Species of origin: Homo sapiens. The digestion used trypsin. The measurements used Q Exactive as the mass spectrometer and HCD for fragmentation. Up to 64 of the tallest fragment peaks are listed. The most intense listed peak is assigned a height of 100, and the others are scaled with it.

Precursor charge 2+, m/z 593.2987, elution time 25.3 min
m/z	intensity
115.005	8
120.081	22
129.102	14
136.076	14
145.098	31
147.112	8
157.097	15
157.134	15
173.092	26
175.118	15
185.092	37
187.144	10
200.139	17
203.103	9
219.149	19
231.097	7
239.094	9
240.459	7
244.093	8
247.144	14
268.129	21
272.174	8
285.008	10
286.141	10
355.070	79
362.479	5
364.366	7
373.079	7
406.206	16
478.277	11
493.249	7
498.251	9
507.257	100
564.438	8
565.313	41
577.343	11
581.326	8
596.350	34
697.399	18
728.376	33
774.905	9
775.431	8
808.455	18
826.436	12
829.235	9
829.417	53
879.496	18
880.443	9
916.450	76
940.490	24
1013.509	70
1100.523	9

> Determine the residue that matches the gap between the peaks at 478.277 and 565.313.
Taking the difference yields 87.036, in agreement with serine (S), residue mass 87.032.

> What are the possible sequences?
ATPSTYSGVFR (confident)

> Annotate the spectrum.
120.081  Imm-F
129.102  GV-CO internal
136.076  Imm-Y
145.098  a(2)
157.097  GV internal
173.092  b(2)
175.118  y(1)
185.092  PS internal
219.149  VF-CO internal
247.144  VF internal
268.129  TPS-H2O internal
286.141  TPS internal
406.206  y(7)-H2O^2
478.277  y(4)
498.251  y(9)-H2O^2
507.257  y(9)^2
565.313  y(5)
728.376  y(6)
829.417  y(7)
916.450  y(8)
1013.509  y(9)

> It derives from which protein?
Protein PRRC2A (PRRC2A, P48634), residues 2092 to 2102.

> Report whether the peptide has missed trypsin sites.
Zero.

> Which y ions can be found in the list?
y1, y4, y5, y6, y7, y8 and y9.

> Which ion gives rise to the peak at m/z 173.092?
Identity of m/z 173.092: b(2) - the first 2 residues (AT), charge 1+.